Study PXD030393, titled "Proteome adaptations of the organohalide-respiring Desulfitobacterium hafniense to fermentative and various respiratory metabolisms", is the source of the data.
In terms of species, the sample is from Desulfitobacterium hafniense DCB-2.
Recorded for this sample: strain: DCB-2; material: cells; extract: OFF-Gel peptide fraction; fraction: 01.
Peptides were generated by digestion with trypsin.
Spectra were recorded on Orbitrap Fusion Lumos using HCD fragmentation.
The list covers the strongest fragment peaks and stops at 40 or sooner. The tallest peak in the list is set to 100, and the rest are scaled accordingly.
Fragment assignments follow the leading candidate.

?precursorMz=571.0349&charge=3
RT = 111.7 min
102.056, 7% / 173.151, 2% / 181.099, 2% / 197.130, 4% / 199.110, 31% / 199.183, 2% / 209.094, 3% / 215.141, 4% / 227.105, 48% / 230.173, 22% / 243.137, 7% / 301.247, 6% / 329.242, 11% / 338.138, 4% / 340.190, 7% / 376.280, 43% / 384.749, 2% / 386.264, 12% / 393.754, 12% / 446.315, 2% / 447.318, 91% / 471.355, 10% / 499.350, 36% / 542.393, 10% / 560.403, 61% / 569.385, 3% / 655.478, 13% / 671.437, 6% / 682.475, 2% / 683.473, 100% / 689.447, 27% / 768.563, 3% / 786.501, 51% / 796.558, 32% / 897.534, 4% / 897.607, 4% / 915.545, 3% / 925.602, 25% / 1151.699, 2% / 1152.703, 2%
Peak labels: 376.280 (y1 +K(+229.16)); 447.318 (y2 +A); 560.403 (y3 +I); 689.447 (y4 +E); 786.501 (y5 +P); 393.754 (y5^2); 915.545 (y6 +E); 329.242 (b1 +(+229.16)-V); 386.264 (b2 +G); 499.350 (b3 +L); 683.473 (b5 +AI); 796.558 (b6 +L); 925.602 (b7 +E); 1151.699 (b9 +PE); 542.393 (y3-H2O); 671.437 (y4-H2O); 384.749 (y5-H2O^2); 897.534 (y6-H2O); 301.247 (a1); 471.355 (a3); 655.478 (a5); 768.563 (a6); 897.607 (a7); 199.110 (int(EP-CO)); 209.094 (int(EP-H2O)); 215.141 (int(LE-CO)); 227.105 (int(EP)); 243.137 (int(LE)); 340.190 (int(LEP)); 102.056 (imm. E); 230.173 (cleaved tag); 1152.703 (b9 isotope)
Candidates:
  (+229.16)-VGLAILEPEIAK(+229.16) (prob. 0.99)
Molecular formula: C74[13C]8H141N15[15N]2O21 | Monoisotopic mass: 1710.0697 Da | Error: +7.7 ppm | Share of listed intensity explained: 97% | Backbone bonds with an ion: 10 of 11 | Protein match: Corrinoid protein DSY3155 (DSY3155, Q24SP8) | Position in protein: 73-84 | Species: Desulfitobacterium hafniense | Precursor neutral mass: 1710.083 Da | Residues whose order the peaks leave open: A4-I5